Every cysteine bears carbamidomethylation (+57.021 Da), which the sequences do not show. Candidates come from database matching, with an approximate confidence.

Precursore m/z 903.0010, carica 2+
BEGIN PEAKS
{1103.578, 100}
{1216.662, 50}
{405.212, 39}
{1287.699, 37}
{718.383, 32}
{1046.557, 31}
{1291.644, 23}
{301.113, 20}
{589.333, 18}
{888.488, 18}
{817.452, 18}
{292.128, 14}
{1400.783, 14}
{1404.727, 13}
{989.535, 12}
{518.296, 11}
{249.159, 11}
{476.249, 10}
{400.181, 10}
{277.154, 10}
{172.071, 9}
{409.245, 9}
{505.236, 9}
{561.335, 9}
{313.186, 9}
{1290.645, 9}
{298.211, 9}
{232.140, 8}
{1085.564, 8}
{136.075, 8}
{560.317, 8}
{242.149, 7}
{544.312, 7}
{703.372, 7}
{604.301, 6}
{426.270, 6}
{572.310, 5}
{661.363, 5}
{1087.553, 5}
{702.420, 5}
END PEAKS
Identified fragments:
| m/z | ion |
|---|---|
| 136.075 | imm Y |
| 242.149 | int. QL |
| 249.159 | a2 |
| 277.154 | b2 |
| 292.128 | int. YQ |
| 298.211 | int. LAL |
| 313.186 | int. QLA |
| 405.212 | b3 |
| 426.270 | int. QLAL |
| 476.249 | int. YQLA |
| 518.296 | b4 |
| 560.317 | y5 |
| 561.335 | a5 |
| 572.310 | b5-NH3 |
| 589.333 | b5 |
| 661.363 | y6 |
| 702.420 | b6 |
| 718.383 | y7 |
| 817.452 | y8 |
| 888.488 | y9 |
| 989.535 | y10 |
| 1046.557 | y11 |
| 1085.564 | y12-H2O |
| 1103.578 | y12 |
| 1216.662 | y13 |
| 1287.699 | y14 |
| 1400.783 | y15 |
Best hit: LYQLALGGTAVGTGLNTR (99%)
PTMs: none
Molecular formula: C79H133N23O25
Calculated monoisotopic mass: 1803.9843 Da
Share of listed intensity explained: 79%
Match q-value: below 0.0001
Observed mass: 1803.987 Da
Order taken from the database: L1-Y2, G14-R18
Looks chimeric with: NGEVLWNTSVVVGTDGR, charge 2, m/z 901.96; its peaks: b2 172.071, y2 232.140, b3 301.113, b4 400.181, y5 505.236, y6 604.301, y7 703.372, y12 1290.645

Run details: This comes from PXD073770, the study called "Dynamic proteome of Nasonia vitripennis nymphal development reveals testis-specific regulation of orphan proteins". The sample comes from Nasonia vitripennis. The peptides result from digestion with trypsin. The instrument in this experiment was Q Exactive HF.